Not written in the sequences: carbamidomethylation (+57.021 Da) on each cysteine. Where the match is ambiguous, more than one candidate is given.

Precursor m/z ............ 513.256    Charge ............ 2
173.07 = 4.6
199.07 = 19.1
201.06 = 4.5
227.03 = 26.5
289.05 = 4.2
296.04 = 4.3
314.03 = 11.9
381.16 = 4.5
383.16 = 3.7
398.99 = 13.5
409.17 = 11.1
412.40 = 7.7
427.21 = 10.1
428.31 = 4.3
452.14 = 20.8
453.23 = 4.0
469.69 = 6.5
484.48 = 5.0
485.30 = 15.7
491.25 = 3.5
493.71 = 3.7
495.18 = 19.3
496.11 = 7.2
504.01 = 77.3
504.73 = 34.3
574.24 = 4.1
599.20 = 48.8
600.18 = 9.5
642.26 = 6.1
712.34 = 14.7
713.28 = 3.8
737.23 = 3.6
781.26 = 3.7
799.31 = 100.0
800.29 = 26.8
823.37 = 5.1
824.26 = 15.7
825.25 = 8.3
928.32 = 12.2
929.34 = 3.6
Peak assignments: y2 = 289.05 | y3 = 452.14 | y4 = 599.20 | y5 = 712.34 | y6 = 799.31 | y7 = 928.32 | b2 = 227.03 | b3 = 314.03 | b4 = 427.21 | b5 = 574.24 | b6 = 737.23 | y6-H2O = 781.26 | b3-H2O = 296.04 | b4-H2O = 409.17 | a2 = 199.07 | a7 = 823.37 | precursor-H2O(2+) = 504.01 | y3 M+1 = 453.23 | y4 M+1 = 600.18 | y5 M+1 = 713.28 | y6 M+1 = 800.29 | y7 M+1 = 929.34
Likeliest peptide: PESIFYNR (prob. 0.99)
PTMs: none
Explained intensity: 72%
Bonds covered: 6 of 7
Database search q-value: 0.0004
Order not shown by the fragments: N7-R8

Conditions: Experimental condition: run type: standard; material: synthetic tryptic peptide pool. The measurements used Orbitrap Fusion ETD as the mass spectrometer and CID for fragmentation. Fragment tolerance: 0.5 m/z. The sample consists of synthetic peptides.